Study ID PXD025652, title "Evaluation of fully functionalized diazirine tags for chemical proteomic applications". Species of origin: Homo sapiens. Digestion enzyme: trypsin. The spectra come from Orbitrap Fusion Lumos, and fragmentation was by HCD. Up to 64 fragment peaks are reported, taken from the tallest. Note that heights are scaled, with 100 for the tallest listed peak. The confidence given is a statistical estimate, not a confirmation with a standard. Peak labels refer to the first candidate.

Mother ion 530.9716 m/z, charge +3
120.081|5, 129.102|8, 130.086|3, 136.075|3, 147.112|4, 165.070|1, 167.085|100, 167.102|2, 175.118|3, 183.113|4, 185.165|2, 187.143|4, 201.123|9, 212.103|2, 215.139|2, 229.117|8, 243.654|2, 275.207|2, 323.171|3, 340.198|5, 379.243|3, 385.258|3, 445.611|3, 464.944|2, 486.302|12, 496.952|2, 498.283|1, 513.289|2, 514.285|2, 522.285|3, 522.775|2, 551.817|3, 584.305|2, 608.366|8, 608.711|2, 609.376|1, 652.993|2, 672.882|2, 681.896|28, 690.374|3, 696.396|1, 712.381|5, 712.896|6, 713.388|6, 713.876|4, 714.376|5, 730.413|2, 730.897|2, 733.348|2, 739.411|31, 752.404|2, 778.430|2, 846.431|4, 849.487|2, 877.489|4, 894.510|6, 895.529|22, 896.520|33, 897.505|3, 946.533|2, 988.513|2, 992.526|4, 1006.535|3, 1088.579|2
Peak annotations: 739.411 [y12++] | 681.896 [y11++] | 486.302 [y4+] | 201.123 [a2+] | 129.102 [y1-H2O+] | 229.117 [b2+] | 608.366 [y10++] | 120.081 [Imm-F] | 340.198 [internal PNK] | 147.112 [y1+] | 136.075 [Imm-Y] | 130.086 [y1-NH3+] | 1006.535 [b8+] | 551.817 [y9++] | 730.897 [y12-NH3++] | 275.207 [y2+] | 243.654 [y4++] | 849.487 [y7+] | 988.513 [b8-H2O+] | 946.533 [y8+] | 1088.579 [b9-NH3+]
Best match: LDFLRPYTVPNKK (99%)
Calculated monoisotopic mass: 1589.8930 Da; Matched intensity: 35%; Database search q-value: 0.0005; Order taken from the database: Y7-T8, P10-N11